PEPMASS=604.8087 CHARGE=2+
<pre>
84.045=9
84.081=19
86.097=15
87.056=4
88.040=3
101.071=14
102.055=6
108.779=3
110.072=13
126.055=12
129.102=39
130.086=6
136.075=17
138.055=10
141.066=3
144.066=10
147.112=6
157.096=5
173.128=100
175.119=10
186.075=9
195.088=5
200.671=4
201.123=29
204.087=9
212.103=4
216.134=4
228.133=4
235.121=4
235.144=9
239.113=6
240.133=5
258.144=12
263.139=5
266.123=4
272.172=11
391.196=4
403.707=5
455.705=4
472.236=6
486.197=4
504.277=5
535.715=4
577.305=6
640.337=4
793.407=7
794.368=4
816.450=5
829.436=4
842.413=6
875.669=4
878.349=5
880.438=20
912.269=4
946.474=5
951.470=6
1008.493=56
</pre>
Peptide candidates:
1. TVGASSTTISER (prob. 99%)
Chemical formula: C48H85N15O21; Calculated monoisotopic mass: 1207.6044 Da; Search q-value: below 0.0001; Observed mass: 1207.603 Da
Matched peaks: 175.119 = y(1), 391.196 = y(3), 504.277 = y(4), 793.407 = y(7), 880.438 = y(8), 951.470 = y(9), 1008.493 = y(10), 201.123 = b(2), 258.144 = b(3), 240.133 = b(3)-H2O, 173.128 = a(2), 129.102 = int. VG-CO, 157.096 = int. VG, 228.133 = int. VGA, 84.045 = immonium E-H2O, 86.097 = immonium L/I, 102.055 = immonium E

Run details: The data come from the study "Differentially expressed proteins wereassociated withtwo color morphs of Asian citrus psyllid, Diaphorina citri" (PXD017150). The specimen is from Diaphorina citri. Peptides were produced with trypsin as the protease. The data come from Q Exactive.